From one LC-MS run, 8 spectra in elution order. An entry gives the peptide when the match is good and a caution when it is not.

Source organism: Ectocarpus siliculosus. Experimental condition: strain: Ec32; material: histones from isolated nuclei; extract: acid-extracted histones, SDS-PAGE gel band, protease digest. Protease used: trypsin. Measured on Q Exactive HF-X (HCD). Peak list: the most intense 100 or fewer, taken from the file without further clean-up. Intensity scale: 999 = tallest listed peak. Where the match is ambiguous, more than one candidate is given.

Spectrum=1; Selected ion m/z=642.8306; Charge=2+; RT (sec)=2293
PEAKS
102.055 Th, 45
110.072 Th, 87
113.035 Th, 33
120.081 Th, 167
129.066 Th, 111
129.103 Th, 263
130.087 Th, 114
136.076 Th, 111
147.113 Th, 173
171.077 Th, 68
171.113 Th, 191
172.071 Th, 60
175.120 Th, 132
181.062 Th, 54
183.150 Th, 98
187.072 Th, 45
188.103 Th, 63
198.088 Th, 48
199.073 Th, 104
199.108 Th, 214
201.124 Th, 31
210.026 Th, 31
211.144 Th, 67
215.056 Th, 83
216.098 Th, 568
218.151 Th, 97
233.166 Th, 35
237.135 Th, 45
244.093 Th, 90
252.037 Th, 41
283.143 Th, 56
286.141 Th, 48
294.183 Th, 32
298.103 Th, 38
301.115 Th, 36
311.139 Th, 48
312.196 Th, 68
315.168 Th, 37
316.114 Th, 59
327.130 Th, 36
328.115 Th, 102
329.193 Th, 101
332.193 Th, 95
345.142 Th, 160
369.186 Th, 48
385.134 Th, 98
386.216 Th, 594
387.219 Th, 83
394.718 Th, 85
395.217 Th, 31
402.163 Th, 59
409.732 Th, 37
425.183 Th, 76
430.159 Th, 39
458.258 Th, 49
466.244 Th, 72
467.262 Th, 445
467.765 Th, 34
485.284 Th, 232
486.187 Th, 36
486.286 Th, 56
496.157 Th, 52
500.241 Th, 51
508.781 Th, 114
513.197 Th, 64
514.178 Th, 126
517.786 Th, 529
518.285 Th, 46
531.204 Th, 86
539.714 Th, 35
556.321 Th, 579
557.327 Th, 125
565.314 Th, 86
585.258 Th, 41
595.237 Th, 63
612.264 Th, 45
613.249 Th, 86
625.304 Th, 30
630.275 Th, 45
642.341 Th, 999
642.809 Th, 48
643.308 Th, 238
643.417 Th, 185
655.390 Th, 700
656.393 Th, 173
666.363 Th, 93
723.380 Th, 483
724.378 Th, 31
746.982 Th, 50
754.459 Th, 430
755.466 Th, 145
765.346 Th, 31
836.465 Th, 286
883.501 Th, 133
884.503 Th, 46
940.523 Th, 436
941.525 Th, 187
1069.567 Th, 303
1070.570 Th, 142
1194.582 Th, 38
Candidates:
- TNEGEVVAVGPGR	0.99
Labelled peaks:
imm E	102.055
VA internal	171.113
y1	175.120
EG internal	187.072
a2	188.103
b2-H2O	198.088
b2-NH3	199.073
b2	216.098
NE internal	244.093
GEV internal	286.141
EGE-H2O internal	298.103
NEG internal	301.115
EGE internal	316.114
b3-H2O	327.130
b3-NH3	328.115
y3	329.193
b3	345.142
y4-NH3	369.186
b4-NH3	385.134
y4	386.216
y4 13C	387.219
b4	402.163
NEGE internal	430.159
y5	485.284
y5 13C	486.286
b5-H2O	513.197
b5-NH3	514.178
b5	531.204
y6	556.321
y6 13C	557.327
b6-H2O	612.264
b6-NH3	613.249
b6	630.275
y7	655.390
y7 13C	656.393
y8	754.459
y8 13C	755.466
y9	883.501
y9 13C	884.503
y10	940.523
y10 13C	941.525
y11	1069.567
y11 13C	1070.570

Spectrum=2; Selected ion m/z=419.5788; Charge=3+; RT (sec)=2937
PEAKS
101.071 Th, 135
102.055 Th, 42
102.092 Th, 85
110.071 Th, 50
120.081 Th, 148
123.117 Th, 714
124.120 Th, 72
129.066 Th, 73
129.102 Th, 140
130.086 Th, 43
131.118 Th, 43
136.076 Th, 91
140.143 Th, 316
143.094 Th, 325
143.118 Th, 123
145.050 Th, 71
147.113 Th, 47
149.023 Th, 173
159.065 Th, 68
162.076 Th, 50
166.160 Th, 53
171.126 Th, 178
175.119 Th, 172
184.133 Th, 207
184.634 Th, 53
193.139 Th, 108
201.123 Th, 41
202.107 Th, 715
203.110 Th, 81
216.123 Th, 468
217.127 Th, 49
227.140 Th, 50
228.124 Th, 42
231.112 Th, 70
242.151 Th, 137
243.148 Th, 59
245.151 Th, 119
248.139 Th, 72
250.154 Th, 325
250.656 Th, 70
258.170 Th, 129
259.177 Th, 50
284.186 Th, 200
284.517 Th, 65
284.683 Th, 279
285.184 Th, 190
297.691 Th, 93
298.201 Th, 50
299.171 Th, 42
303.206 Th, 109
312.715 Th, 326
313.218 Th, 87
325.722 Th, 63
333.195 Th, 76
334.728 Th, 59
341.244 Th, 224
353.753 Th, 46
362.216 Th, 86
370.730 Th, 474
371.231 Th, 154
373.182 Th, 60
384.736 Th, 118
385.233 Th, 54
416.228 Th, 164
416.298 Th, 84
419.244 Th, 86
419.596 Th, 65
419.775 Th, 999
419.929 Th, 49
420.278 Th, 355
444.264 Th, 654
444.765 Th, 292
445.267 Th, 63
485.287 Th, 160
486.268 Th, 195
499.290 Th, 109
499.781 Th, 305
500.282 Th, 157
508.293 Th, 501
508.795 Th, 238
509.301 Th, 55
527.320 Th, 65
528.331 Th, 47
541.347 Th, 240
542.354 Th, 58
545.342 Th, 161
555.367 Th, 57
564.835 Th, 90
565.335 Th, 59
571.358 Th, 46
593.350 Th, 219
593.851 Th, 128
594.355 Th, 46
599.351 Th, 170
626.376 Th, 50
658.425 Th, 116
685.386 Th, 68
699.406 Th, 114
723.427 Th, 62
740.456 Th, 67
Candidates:
- AGLQFPVGRVGR	0.99
Labelled peaks:
a2	101.071
imm F	120.081
b2	129.066
y1	175.119
b3	242.151
GLQ internal	299.171
y7-NH3 2+	362.216
y7 2+	370.730
y7 2+ 13C	371.231
y8 2+	444.264
y8 2+ 13C	444.765
y8 2+ 13C2	445.267
LQFP internal	486.268
y9-NH3 2+	499.781
y9-NH3 2+ 13C	500.282
y9 2+	508.293
y9 2+ 13C	508.795
y9 2+ 13C2	509.301
y10 2+	564.835
y10 2+ 13C	565.335
y11 2+	593.350
y11 2+ 13C	593.851
y11 2+ 13C2	594.355
y6-NH3	626.376
y7-NH3	723.427
y7	740.456

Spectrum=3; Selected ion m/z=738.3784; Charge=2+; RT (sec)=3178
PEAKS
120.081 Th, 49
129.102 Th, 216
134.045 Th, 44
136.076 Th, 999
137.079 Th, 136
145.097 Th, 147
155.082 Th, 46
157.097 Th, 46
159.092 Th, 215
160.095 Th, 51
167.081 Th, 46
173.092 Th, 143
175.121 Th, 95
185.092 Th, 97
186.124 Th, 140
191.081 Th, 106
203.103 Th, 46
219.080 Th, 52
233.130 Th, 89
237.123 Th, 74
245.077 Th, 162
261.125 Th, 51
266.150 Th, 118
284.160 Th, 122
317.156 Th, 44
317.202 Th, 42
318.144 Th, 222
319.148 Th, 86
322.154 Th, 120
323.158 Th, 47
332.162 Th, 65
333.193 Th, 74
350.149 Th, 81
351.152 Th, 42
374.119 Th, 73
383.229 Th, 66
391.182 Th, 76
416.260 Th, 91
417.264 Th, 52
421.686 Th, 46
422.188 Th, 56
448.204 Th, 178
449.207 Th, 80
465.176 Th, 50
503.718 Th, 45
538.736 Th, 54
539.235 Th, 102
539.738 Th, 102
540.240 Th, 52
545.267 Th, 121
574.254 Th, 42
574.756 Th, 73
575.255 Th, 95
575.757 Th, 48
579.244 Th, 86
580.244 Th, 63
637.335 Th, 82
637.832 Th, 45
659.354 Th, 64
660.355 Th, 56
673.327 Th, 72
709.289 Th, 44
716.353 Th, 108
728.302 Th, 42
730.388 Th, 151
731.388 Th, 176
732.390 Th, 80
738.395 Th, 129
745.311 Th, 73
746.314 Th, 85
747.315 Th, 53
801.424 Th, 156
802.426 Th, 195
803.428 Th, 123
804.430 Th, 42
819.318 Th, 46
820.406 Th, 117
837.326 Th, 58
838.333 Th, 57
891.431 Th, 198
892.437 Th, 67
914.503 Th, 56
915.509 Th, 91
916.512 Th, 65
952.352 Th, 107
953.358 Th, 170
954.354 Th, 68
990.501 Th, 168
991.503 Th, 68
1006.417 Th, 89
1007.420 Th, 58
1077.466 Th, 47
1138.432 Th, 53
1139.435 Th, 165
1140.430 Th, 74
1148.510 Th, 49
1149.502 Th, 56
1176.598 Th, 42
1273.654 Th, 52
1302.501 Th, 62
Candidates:
- TTPSVVAFQPDGTR	0.90
Labelled peaks:
imm F	120.081
y1	175.121
b2-H2O	185.092
b2	203.103
y3	333.193
y5	545.267
y12 2+	637.335
y12 2+ 13C	637.832
y6	673.327
y7	820.406
y8	891.431
y8 13C	892.437
y9	990.501
y9 13C	991.503
y11	1176.598
y12	1273.654

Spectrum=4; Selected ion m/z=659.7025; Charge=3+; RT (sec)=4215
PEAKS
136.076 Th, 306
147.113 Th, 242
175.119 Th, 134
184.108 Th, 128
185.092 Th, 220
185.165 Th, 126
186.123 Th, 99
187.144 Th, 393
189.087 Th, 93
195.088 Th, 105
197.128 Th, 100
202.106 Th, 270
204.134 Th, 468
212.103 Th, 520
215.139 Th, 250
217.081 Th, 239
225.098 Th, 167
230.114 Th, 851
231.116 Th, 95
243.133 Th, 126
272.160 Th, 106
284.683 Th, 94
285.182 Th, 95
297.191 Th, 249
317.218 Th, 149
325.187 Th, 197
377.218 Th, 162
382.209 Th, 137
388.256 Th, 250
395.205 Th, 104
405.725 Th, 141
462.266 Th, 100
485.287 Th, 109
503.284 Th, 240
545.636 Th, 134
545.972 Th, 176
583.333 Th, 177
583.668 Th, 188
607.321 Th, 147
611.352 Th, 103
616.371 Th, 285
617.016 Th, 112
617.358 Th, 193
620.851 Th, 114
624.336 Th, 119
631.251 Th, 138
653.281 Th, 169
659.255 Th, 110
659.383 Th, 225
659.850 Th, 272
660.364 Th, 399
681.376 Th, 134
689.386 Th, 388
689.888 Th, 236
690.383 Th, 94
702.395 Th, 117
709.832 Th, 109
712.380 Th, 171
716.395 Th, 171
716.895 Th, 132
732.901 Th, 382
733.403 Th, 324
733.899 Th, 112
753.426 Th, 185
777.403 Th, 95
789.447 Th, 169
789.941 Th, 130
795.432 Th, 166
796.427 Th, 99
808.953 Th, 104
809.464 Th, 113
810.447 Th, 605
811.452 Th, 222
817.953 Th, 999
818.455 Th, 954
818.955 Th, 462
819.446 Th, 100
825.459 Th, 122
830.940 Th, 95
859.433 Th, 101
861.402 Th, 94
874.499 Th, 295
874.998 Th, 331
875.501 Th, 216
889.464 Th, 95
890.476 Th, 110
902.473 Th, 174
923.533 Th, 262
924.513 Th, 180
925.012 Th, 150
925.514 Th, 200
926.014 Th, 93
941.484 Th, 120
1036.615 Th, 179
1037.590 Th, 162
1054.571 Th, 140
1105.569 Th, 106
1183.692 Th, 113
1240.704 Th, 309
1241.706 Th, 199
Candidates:
- GATLGLSHGFLLGHLDALGK	0.99
Labelled peaks:
y1	147.113
y2-H2O	186.123
TL-CO internal	187.144
HG internal	195.088
TL-H2O internal	197.128
y2	204.134
b3-H2O	212.103
TL internal	215.139
SH internal	225.098
b3	230.114
b3 13C	231.116
TLG internal	272.160
y3	317.218
b4-H2O	325.187
y7 2+	377.218
b5-H2O	382.209
y4	388.256
GLSH internal	395.205
y8 2+	405.725
y9 2+	462.266
y5	503.284
y11-H2O 2+	583.333
y6	616.371
y18 3+	617.016
y12 2+	620.851
b14 2+	681.376
y13 2+	689.386
y13 2+ 13C	689.888
y14 2+	732.901
y14 2+ 13C	733.403
y14 2+ 13C2	733.899
y7	753.426
y15 2+	789.447
b16 2+	795.432
y16-H2O 2+	808.953
y8	810.447
y8 13C	811.452
y16 2+	817.953
y16 2+ 13C	818.455
y16 2+ 13C2	818.955
b17 2+	830.940
y17 2+	874.499
y17 2+ 13C	874.998
y17 2+ 13C2	875.501
y9	923.533
b10	941.484
y10	1036.615
b11	1054.571
y11	1183.692
y12	1240.704
y12 13C	1241.706

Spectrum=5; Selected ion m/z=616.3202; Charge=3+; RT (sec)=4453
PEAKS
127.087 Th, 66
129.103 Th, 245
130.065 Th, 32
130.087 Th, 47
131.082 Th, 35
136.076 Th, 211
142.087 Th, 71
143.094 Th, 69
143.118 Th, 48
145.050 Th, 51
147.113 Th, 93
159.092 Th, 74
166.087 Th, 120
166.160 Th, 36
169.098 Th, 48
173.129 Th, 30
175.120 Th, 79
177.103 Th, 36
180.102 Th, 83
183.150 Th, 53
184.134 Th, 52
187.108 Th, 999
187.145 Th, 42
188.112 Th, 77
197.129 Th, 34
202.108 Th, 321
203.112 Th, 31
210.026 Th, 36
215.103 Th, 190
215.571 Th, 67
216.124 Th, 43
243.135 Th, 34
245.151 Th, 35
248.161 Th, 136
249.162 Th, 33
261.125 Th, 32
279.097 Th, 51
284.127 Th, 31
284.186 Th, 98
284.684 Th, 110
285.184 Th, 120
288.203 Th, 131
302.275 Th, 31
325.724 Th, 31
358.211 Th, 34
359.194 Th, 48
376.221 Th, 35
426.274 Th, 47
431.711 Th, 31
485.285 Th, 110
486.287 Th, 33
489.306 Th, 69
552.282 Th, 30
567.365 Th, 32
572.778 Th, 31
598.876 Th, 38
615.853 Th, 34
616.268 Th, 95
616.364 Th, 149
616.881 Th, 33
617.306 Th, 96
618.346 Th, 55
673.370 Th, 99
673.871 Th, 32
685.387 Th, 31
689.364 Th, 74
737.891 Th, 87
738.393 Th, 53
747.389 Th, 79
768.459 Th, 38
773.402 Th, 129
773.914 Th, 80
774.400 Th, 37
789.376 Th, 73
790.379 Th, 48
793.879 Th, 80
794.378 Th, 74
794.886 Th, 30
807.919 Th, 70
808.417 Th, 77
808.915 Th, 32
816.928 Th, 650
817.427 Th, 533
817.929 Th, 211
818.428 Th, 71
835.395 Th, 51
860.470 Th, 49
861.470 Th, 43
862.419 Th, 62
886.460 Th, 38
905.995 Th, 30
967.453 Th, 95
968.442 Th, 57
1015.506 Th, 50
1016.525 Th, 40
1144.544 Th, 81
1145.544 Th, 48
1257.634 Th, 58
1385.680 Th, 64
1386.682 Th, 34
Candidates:
- DVSAEERSLLEELQTK	0.99
Labelled peaks:
y1-H2O	129.103
y1-NH3	130.087
y1	147.113
y3-NH3 2+	180.102
a2	187.108
a2 13C	188.112
b2	215.103
LE internal	243.135
y2	248.161
y2 13C	249.162
b3-H2O	284.127
y3-H2O	358.211
y3-NH3	359.194
y3	376.221
y4	489.306
y5	618.346
y11 2+	673.370
y11 2+ 13C	673.871
y12 2+	737.891
y12 2+ 13C	738.393
y6	747.389
y13 2+	773.402
y14-H2O 2+	807.919
y14-NH3 2+	808.417
y14-NH3 2+ 13C	808.915
y14 2+	816.928
y14 2+ 13C	817.427
y14 2+ 13C2	817.929
y14 2+ 13C3	818.428
y7	860.470
y7 13C	861.470

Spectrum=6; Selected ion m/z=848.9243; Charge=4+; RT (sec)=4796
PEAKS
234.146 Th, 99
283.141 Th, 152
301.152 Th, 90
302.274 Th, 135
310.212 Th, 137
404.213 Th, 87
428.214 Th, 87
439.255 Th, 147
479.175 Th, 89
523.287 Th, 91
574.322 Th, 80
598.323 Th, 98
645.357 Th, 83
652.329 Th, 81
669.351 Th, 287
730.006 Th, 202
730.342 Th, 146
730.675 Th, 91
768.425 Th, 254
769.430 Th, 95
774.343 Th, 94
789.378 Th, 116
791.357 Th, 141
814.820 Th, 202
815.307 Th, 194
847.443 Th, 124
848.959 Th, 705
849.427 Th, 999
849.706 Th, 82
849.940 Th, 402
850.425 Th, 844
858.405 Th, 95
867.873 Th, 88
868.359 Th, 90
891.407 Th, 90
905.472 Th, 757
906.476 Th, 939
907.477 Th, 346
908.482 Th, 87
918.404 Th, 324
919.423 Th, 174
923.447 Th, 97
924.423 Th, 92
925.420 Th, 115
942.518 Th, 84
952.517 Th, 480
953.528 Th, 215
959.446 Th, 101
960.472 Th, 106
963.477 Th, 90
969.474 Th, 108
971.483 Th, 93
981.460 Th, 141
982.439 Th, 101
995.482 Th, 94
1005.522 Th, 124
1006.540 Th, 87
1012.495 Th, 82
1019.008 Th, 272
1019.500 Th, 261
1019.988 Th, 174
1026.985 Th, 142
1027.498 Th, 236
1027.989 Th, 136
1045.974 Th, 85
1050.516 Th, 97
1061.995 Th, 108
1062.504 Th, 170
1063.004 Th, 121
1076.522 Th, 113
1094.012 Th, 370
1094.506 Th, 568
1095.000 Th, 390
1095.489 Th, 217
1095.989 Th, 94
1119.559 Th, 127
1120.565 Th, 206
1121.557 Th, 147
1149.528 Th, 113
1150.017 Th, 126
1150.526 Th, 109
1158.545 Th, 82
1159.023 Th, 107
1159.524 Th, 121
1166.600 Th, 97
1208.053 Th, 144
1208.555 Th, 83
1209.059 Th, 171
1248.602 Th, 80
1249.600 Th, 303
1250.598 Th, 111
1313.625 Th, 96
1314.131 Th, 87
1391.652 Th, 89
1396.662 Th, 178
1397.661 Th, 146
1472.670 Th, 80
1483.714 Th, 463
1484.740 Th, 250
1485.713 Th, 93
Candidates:
- AVQEAGLVPIVEPEILM[Oxidation]DGDHNMATTAAVQEK	0.55
- AVQEAGLVPIVEPEILMDGDHNM[Oxidation]ATTAAVQEK	0.35
Labelled peaks (best match):
y3	404.213
b4	428.214
y5	574.322
y6	645.357
b7-NH3	652.329
b7	669.351
b8	768.425
b8 13C	769.430
y16 2+	867.873
y17 2+	924.423
y20 2+	1094.012
y20 2+ 13C	1094.506
y20 2+ 13C2	1095.000
y21-H2O 2+	1149.528
y21 2+	1158.545
y22 2+	1208.053
y22 2+ 13C	1208.555
y22 2+ 13C2	1209.059
y14	1472.670

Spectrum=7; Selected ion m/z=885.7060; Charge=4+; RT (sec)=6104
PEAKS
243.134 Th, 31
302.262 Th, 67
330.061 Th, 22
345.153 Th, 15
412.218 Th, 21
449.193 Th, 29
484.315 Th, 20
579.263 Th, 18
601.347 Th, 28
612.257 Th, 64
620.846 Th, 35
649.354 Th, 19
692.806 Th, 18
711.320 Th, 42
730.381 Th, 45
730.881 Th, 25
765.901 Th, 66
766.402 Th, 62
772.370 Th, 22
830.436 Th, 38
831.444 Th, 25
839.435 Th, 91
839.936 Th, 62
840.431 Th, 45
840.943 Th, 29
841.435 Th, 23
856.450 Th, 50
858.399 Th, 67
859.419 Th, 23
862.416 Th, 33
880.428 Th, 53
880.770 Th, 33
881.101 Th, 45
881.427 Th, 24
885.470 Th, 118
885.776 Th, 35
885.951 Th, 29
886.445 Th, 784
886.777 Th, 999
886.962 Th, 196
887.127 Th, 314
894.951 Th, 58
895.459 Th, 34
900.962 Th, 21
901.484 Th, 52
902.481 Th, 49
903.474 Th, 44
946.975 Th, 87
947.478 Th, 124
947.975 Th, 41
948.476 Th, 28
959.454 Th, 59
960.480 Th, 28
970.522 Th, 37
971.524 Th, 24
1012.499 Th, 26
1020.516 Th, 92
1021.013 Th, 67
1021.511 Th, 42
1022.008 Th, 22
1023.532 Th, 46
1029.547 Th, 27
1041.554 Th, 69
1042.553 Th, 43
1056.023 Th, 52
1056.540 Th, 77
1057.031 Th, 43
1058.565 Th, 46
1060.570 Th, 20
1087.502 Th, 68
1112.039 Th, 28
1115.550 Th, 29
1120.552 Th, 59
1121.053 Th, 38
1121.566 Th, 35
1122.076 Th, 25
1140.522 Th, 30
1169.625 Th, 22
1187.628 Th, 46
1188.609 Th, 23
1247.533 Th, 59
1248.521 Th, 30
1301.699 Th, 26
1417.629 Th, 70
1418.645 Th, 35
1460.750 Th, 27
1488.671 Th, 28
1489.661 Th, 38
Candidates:
- LKLELAQFDELEAFSQFASDLDKATQNQLAR	0.90
Labelled peaks:
b4	484.315
y5	601.347
y11-NH3 2+	620.846
y13 2+	730.381
y13 2+ 13C	730.881
y14 2+	765.901
y14 2+ 13C	766.402
y7	830.436
y7 13C	831.444
y15 2+	839.435
y15 2+ 13C	839.936
y15 2+ 13C2	840.431
y16-NH3 2+	894.951
y16-NH3 2+ 13C	895.459
y8	901.484
y8 13C	902.481
y17 2+	946.975
y17 2+ 13C	947.478
y17 2+ 13C2	947.975
y17 2+ 13C3	948.476
y18 2+	1020.516
y18 2+ 13C	1021.013
y18 2+ 13C2	1021.511
y18 2+ 13C3	1022.008
b9-NH3	1041.554
b9-NH3 13C	1042.553
y19 2+	1056.023
y20-NH3 2+	1112.039
y20 2+	1120.552
y20 2+ 13C	1121.053
b10-H2O	1169.625
b10	1187.628

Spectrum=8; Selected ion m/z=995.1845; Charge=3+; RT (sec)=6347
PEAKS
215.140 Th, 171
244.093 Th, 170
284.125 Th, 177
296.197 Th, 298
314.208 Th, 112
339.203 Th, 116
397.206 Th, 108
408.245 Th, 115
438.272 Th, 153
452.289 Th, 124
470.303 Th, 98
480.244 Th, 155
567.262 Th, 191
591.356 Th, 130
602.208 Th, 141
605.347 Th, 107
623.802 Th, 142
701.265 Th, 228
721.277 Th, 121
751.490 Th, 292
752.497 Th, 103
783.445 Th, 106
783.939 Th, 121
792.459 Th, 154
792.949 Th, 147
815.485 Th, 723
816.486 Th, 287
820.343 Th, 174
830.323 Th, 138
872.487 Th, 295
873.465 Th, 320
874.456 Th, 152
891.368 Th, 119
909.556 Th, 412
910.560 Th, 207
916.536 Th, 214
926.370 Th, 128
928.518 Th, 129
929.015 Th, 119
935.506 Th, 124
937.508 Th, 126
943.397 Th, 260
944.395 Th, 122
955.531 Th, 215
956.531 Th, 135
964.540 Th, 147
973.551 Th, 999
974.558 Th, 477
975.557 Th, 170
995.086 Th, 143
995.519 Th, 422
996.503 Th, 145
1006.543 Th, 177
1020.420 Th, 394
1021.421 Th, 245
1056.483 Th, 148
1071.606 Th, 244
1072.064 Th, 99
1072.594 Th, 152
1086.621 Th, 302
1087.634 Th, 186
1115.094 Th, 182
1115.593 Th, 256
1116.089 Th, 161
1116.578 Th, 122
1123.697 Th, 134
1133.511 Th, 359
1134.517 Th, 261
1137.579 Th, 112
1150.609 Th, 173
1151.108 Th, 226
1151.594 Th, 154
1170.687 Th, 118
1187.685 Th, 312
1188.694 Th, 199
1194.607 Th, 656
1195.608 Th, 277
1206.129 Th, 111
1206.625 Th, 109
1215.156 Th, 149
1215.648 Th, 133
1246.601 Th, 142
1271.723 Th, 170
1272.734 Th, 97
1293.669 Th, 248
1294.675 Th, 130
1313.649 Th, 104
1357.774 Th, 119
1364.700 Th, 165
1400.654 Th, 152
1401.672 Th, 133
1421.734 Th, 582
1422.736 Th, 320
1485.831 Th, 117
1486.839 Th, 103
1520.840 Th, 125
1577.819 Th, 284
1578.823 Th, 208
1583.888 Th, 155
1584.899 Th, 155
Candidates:
- NEDDQVEILSGLSPEGLTLGTPIAM[Oxidation]LVR	0.99
Labelled peaks:
b2	244.093
PEG internal	284.125
ILS-H2O internal	296.197
ILS internal	314.208
PEGL internal	397.206
y7 2+	408.245
b5	602.208
y5	605.347
b6	701.265
y7-CH4SO	751.490
y7-CH4SO 13C	752.497
y15-H2O 2+	783.445
y15-NH3 2+	783.939
y15 2+	792.459
y7	815.485
y7 13C	816.486
b7	830.323
y9-CH4SO	909.556
y9-CH4SO 13C	910.560
y8	916.536
b8-NH3	926.370
b8	943.397
b8 13C	944.395
y9-H2O	955.531
y9-H2O 13C	956.531
y19 2+	964.540
y9	973.551
y9 13C	974.558
y9 13C2	975.557
b9	1056.483
y10	1086.621
y11	1187.685
y11 13C	1188.694
b12	1313.649
y13	1357.774
b13	1400.654
y15	1583.888
y15 13C	1584.899